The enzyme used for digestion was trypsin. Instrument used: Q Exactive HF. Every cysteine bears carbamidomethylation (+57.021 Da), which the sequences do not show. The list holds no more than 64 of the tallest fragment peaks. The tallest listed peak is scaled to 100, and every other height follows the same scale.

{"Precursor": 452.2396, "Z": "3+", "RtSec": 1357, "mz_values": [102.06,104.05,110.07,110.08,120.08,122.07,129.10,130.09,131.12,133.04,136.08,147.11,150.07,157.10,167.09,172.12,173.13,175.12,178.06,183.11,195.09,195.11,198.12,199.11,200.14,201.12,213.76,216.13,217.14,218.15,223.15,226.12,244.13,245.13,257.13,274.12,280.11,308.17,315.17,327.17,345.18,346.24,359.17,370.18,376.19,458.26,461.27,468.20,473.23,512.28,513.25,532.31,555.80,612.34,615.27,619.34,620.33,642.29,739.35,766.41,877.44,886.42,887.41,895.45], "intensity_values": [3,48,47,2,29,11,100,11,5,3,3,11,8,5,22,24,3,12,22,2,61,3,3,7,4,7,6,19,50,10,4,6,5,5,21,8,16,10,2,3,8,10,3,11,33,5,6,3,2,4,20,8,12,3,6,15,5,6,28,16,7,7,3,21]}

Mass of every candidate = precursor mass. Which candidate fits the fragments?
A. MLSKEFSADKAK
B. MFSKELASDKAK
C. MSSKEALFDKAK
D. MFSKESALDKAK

Answer: A
Match counts for b and y ions: 12 for A, 6 for B, 5 for C and 5 for D.

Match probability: 99%
Annotated peaks:
y1: 147.11
y2: 218.15
y3: 346.24
y4: 461.27
y5: 532.31
y6: 619.34
y7: 766.41
y8: 895.45
y9²⁺: 512.28
y10²⁺: 555.80
y11²⁺: 612.34
b2: 245.13
y1-H2O: 129.10
y1-NH3: 130.09
y2-H2O: 200.14
y2-NH3: 201.12
y8-H2O: 877.44
a2: 217.14
int. ADK: 315.17
int. SKE-H2O: 327.17
int. SKE: 345.18
immonium E: 102.06
immonium M: 104.05
immonium F: 120.08